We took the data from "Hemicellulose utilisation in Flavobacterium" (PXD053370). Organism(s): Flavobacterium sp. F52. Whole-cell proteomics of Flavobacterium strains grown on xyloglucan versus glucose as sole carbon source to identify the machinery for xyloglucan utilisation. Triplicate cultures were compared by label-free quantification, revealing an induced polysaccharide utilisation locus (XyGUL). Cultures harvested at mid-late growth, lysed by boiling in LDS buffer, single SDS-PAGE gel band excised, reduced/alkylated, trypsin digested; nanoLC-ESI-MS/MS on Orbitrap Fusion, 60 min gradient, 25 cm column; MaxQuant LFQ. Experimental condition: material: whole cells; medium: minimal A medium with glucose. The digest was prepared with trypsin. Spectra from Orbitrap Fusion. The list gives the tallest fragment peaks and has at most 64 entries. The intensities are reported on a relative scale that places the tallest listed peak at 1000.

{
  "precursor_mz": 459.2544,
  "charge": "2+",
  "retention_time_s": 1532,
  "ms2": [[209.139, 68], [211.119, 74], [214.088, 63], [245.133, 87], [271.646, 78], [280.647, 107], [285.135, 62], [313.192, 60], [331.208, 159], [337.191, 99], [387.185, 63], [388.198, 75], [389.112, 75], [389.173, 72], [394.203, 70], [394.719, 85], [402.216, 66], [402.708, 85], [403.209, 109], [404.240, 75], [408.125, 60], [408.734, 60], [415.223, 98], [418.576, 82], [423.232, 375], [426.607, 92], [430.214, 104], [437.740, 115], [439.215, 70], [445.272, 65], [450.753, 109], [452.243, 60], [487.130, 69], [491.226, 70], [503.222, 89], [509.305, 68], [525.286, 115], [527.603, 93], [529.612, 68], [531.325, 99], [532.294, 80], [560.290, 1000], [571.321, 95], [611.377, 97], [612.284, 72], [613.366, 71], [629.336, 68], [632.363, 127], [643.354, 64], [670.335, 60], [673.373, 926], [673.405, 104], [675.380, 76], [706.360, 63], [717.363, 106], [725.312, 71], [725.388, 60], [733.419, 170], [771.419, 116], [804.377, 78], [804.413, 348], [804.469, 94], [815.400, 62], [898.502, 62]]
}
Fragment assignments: {"y3+ +FTR": 423.23, "y4+ +H": 560.29, "y4++": 280.65, "y5+ +L": 673.37, "y5++": 337.19, "y6+ +M": 804.41, "y6++": 402.71, "b2+ +LM": 245.13, "y4-H2O++": 271.65}
ID: LMLHFTR
Estimated probability: 0.90
Precursor mass error: -1.1 ppm | Bond coverage: 4 of 6 | Measured neutral mass: 916.494 Da | Order not fixed by the main ion series: F5-R7